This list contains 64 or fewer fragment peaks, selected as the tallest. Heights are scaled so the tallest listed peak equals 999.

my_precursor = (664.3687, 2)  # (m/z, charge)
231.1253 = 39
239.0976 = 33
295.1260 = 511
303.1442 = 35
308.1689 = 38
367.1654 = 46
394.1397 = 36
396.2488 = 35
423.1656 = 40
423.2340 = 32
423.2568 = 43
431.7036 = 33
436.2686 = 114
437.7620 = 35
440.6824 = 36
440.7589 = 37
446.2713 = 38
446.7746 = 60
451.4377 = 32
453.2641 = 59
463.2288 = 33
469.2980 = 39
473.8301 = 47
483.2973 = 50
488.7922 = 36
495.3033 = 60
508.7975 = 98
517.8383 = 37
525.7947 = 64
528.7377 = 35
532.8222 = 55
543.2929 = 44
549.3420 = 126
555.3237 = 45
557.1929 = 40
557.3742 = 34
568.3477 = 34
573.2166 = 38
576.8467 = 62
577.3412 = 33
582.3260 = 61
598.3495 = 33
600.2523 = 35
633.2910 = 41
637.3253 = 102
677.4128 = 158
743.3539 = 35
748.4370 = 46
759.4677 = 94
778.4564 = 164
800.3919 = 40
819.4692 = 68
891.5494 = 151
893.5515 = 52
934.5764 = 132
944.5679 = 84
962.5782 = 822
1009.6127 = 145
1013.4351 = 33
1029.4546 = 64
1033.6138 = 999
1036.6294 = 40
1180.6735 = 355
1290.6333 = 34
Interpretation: KHAVLQTLAAFE
Chance of being right: 0.99
Mods: none
Elemental formula: C61H98N16O17
Calculated monoisotopic mass: 1326.7296 Da
Intensity explained: 63%
Precursor neutral mass: 1326.723 Da
Ions assigned:
231.1253 = 39 none
239.0976 = 33 none
295.1260 = 511 y2
303.1442 = 35 none
308.1689 = 38 int(HAV)
367.1654 = 46 none
394.1397 = 36 none
396.2488 = 35 none
423.1656 = 40 none
423.2340 = 32 none
423.2568 = 43 none
431.7036 = 33 none
436.2686 = 114 b4
437.7620 = 35 b8-NH3(2+)
440.6824 = 36 none
440.7589 = 37 none
446.2713 = 38 b8(2+)
446.7746 = 60 none
451.4377 = 32 none
453.2641 = 59 none
463.2288 = 33 none
469.2980 = 39 none
473.8301 = 47 none
483.2973 = 50 none
488.7922 = 36 none
495.3033 = 60 none
508.7975 = 98 b10-NH3(2+)
517.8383 = 37 none
525.7947 = 64 none
528.7377 = 35 none
532.8222 = 55 none
543.2929 = 44 none
549.3420 = 126 b5
555.3237 = 45 none
557.1929 = 40 none
557.3742 = 34 none
568.3477 = 34 none
573.2166 = 38 none
576.8467 = 62 none
577.3412 = 33 none
582.3260 = 61 b11-NH3(2+)
598.3495 = 33 none
600.2523 = 35 none
633.2910 = 41 none
637.3253 = 102 none
677.4128 = 158 b6
743.3539 = 35 none
748.4370 = 46 none
759.4677 = 94 none
778.4564 = 164 b7
800.3919 = 40 none
819.4692 = 68 none
891.5494 = 151 b8
893.5515 = 52 none
934.5764 = 132 a9
944.5679 = 84 b9-H2O
962.5782 = 822 b9
1009.6127 = 145 none
1013.4351 = 33 none
1029.4546 = 64 none
1033.6138 = 999 b10
1036.6294 = 40 none
1180.6735 = 355 b11
1290.6333 = 34 none

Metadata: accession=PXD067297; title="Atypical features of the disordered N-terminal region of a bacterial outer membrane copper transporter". Organism(s): Caulobacter vibrioides NA1000. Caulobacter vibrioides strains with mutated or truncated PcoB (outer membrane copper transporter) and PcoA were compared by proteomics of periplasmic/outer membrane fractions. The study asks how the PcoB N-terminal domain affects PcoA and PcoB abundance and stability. Sample conditions: strain: NA1000; medium: PYE. Protein digestion was performed with trypsin. Recorded on timsTOF Pro.